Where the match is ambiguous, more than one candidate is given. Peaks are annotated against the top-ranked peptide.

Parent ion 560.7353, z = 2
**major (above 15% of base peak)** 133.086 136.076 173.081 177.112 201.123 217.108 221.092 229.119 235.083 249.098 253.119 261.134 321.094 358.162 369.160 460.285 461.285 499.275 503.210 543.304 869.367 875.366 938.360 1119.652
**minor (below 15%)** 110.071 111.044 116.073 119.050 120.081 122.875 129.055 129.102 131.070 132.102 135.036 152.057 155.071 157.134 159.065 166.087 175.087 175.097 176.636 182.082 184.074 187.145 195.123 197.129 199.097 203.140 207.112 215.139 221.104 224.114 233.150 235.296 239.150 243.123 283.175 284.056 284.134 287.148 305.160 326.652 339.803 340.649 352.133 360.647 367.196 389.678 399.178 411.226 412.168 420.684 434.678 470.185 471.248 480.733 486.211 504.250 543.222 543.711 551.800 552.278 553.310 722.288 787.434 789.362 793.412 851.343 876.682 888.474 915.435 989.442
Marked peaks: y1 at 166.087, y2 at 253.119, y7 at 722.288, y8 at 869.367, b3 at 399.178, b4 at 486.211, b6++ at 340.649, b7++ at 369.160, b8++ at 434.678, b2-NH3 at 235.083, b7-NH3++ at 360.647, b9-NH3 at 938.360, a2 at 224.114, imm(H) at 110.071, imm(F) at 120.081
Proposed sequence: NHFSGHGMSF, confident, 99%
Chemical formula: C49H65N15O14S | Calculated mass: 1119.4556 Da | Precursor error: +0.4 ppm | Explained intensity: 14% | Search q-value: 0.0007 | From protein: Nuclear receptor coactivator 6 (NCOA6, Q14686) | Species: Homo sapiens | Precursor neutral mass: 1119.456 Da

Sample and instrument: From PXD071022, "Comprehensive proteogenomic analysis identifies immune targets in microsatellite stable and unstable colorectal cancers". The sample was obtained from Homo sapiens. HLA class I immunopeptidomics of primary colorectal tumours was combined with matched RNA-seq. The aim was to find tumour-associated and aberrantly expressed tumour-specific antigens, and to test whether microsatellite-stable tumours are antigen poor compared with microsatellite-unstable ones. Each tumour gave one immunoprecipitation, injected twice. Sample conditions: material: primary tumor tissue (colon); clinical group: colorectal adenocarcinoma; extract: HLA class I peptides (W6/32 immunoprecipitation). No protease was used to prepare these peptides. Analysis was carried out on Orbitrap Ascend.